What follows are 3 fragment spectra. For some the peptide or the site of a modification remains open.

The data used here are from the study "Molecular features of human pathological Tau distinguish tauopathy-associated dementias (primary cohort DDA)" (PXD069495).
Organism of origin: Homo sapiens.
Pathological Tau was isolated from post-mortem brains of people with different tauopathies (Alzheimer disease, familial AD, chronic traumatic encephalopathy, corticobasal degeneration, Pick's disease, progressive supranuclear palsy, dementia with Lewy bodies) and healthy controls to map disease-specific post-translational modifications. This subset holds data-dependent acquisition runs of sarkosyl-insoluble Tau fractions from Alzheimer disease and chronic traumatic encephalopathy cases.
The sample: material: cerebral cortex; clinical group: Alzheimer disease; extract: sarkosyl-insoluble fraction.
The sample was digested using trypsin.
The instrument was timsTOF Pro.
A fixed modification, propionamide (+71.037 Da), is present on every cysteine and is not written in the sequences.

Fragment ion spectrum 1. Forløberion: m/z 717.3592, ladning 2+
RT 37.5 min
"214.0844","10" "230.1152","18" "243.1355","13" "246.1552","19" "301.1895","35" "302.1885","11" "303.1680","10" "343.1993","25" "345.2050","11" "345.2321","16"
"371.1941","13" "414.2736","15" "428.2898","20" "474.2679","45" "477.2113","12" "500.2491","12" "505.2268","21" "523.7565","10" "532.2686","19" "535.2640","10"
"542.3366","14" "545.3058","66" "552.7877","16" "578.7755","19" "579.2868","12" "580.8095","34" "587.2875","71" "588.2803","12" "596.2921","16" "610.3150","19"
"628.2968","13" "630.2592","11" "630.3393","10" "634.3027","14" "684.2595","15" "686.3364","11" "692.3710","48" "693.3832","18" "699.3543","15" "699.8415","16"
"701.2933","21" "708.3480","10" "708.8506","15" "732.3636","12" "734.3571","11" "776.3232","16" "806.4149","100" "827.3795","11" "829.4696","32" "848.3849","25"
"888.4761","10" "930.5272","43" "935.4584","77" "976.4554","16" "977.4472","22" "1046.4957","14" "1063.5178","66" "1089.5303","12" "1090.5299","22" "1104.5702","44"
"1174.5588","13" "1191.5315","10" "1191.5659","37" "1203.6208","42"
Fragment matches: 243.1355 is b2, 246.1552 is y2, 343.1993 is a3, 371.1941 is b3, 474.2679 is y4, 523.7565 is y9-NH3(2+), 532.2686 is y9(2+), 545.3058 is y5, 587.2875 is y10-H2O(2+), 596.2921 is y10(2+), 628.2968 is b5, 692.3710 is y6, 708.3480 is prec-H2O(2+), 708.8506 is prec-NH3(2+), 806.4149 is y7, 935.4584 is y8, 1046.4957 is y9-NH3, 1063.5178 is y9, 1174.5588 is y10-NH3, 1191.5659 is y10
Best candidate: LEQQENFAEVAR
Conf.: firm
Theoretical neutral mass: 1432.6947 Da
Precursor error: +6.4 ppm

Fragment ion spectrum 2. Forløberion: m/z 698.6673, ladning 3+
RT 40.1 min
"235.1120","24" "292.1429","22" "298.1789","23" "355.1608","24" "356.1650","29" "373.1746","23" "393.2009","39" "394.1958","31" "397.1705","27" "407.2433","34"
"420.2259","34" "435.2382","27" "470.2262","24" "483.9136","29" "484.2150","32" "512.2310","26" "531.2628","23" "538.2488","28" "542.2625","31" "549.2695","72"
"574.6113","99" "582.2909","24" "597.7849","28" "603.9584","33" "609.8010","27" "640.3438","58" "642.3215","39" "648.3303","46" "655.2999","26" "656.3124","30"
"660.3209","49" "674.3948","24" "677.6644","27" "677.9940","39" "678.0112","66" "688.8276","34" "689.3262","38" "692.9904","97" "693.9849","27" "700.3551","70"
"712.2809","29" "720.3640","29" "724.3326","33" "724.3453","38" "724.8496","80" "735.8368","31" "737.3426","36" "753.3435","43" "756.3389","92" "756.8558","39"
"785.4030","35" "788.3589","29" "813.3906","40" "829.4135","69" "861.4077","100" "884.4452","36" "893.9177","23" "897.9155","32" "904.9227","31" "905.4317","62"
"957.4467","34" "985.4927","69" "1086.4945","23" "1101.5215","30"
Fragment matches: 355.1608 is b4-H2O, 373.1746 is b4, 393.2009 is y6(2+), 420.2259 is y3, 435.2382 is internal SPLH, 470.2262 is b5, 531.2628 is y4-H2O, 549.2695 is y4, 597.7849 is b12(2+), 648.3303 is y5, 655.2999 is b13(2+), 660.3209 is y18(3+), 692.9904 is prec-NH3(3+), 720.3640 is b7, 724.3453 is y13-CH4SO(2+), 756.3389 is y13(2+), 785.4030 is y6, 829.4135 is y15-CH4SO(2+), 861.4077 is y15(2+), 904.9227 is y16(2+), 905.4317 is y16(2+) iso1, 957.4467 is y8
Best candidate: N[Deamidated]GLSPLHM[Oxidation]AAQGDHVECVK
Conf.: good
Theoretical neutral mass: 2092.9670 Da
Precursor error: +6.2 ppm

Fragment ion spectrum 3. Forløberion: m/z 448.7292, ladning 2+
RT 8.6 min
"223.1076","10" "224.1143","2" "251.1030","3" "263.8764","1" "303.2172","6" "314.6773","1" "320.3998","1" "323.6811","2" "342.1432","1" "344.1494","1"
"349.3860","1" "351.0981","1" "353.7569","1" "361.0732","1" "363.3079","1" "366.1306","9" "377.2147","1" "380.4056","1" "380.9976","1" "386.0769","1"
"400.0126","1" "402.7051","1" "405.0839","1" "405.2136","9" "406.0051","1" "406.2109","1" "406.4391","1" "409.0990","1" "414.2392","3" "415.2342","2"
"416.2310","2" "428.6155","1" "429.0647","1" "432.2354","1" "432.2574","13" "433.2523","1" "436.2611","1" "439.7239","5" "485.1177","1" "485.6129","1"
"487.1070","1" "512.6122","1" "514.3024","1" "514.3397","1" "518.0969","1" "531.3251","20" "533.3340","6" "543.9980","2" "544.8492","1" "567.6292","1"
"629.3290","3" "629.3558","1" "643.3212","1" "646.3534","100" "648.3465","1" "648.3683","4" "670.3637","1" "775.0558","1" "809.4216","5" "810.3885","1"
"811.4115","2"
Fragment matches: 223.1076 is a2, 251.1030 is b2, 314.6773 is y5-H2O(2+), 323.6811 is y5(2+), 366.1306 is b3, 405.2136 is y6(2+), 439.7239 is prec-H2O(2+), 514.3024 is y4-NH3, 531.3251 is y4, 629.3290 is y5-NH3, 646.3534 is y5, 809.4216 is y6
Best candidate: SYDKLN[Deamidated]R
Conf.: fair